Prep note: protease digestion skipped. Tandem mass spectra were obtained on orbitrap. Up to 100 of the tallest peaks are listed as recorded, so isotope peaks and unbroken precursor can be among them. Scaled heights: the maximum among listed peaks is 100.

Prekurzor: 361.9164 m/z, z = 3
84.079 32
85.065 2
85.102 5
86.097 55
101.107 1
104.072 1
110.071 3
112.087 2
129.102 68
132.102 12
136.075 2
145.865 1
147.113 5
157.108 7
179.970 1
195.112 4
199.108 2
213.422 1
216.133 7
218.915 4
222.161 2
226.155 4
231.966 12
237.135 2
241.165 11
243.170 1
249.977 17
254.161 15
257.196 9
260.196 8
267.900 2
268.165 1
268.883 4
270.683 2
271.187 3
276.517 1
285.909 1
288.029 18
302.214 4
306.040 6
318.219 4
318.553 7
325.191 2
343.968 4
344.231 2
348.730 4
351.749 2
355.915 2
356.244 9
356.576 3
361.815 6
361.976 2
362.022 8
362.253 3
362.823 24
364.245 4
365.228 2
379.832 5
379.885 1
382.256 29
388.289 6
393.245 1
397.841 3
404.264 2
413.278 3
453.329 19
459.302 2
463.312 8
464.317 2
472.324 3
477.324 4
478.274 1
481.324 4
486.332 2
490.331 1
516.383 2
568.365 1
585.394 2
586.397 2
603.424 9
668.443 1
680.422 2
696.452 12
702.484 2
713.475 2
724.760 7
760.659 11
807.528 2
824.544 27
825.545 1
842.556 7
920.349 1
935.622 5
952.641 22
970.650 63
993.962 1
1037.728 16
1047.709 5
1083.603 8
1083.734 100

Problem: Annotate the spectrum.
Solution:
132.102 → y(1)
260.196 → y(2)
388.289 → y(3)
516.383 → y(4)
603.424 → y(5)
302.214 → y(5)(2+)
702.484 → y(6)
351.749 → y(6)(2+)
254.161 → b(2)
382.256 → b(3)
481.324 → b(4)
241.165 → b(4)(2+)
568.365 → b(5)
696.452 → b(6)
348.730 → b(6)(2+)
824.544 → b(7)
952.641 → b(8)
243.170 → y(2)-NH3
237.135 → b(2)-NH3
364.245 → b(3)-H2O
365.228 → b(3)-NH3
463.312 → b(4)-H2O
807.528 → b(7)-NH3
404.264 → b(7)-NH3(2+)
935.622 → b(8)-NH3
453.329 → a(4)
355.915 → prec-H2O(3+)
356.244 → prec-NH3(3+)
1083.734 → prec
344.231 → internal SKK
472.324 → internal SKKK
668.443 → internal PKVSKK
84.079 → K-NH3 immonium
86.097 → L/I immonium
101.107 → K immonium
112.087 → R-NH3 immonium
356.576 → prec-NH3(3+) 13C
464.317 → b(4)-H2O 13C
825.545 → b(7) 13C

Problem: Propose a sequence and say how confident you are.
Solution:
1. RPKVSKKKL (secure)

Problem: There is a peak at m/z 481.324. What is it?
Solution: The identity of the m/z 481.324 peak is b(4): the first 4 residues (RPKV), charge 1+.

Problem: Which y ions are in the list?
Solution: y1, y2, y3, y4, y5 and y6.